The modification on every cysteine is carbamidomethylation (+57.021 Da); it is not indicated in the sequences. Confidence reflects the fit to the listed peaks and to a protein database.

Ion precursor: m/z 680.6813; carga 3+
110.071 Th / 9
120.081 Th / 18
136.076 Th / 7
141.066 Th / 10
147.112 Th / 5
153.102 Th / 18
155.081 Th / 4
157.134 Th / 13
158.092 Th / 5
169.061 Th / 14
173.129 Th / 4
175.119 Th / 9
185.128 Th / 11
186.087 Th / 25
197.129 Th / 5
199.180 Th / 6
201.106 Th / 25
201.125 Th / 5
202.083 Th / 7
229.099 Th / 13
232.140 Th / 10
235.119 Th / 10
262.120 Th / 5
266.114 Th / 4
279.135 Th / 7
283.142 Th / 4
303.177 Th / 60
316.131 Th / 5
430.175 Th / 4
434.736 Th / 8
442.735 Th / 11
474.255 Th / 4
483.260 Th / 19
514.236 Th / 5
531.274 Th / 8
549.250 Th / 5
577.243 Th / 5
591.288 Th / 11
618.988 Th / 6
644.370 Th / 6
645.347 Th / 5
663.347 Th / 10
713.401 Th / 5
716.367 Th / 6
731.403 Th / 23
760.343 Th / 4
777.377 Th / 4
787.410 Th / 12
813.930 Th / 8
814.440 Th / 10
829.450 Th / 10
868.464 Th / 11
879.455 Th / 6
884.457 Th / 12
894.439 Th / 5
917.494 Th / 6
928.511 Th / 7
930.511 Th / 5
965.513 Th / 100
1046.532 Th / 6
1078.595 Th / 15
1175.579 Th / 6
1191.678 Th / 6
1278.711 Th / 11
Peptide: ANPMSNFSLLPHSLLDQR
P(correct): 99%
Modifications: none | Mass error: -1.8 ppm | Explained intensity: 67% | Bonds covered: 13 of 17 | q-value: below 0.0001 | Residues whose order the peaks leave open: A1-N2, S5-N6, L14-D16
Marked peaks: {"110.071": "imm(H)", "120.081": "imm(F)", "158.092": "a2", "169.061": "b2-NH3", "173.129": "int(SL-CO)", "175.119": "y1", "186.087": "b2", "201.106": "int(PM-CO)", "201.125": "int(SL)", "202.083": "int(SN)", "229.099": "int(PM)", "235.119": "int(PH)", "262.120": "int(NF)", "266.114": "b3-NH3", "283.142": "b3", "303.177": "y2", "316.131": "int(PMS)", "430.175": "int(NPMS)", "434.736": "y7 2+", "474.255": "y8-H2O 2+", "483.260": "y8 2+", "577.243": "int(PMSNF)", "618.988": "y16 3+", "644.370": "y5", "663.347": "int(PHSLLD)", "713.401": "y12 2+", "731.403": "y6", "813.930": "y14 2+", "868.464": "y7", "879.455": "y15 2+", "965.513": "y8", "1078.595": "y9", "1191.678": "y10", "1278.711": "y11"}

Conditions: Taxonomy: Bos taurus. Peptides were generated by digestion with trypsin. Acquisition: HCD on Q Exactive HF.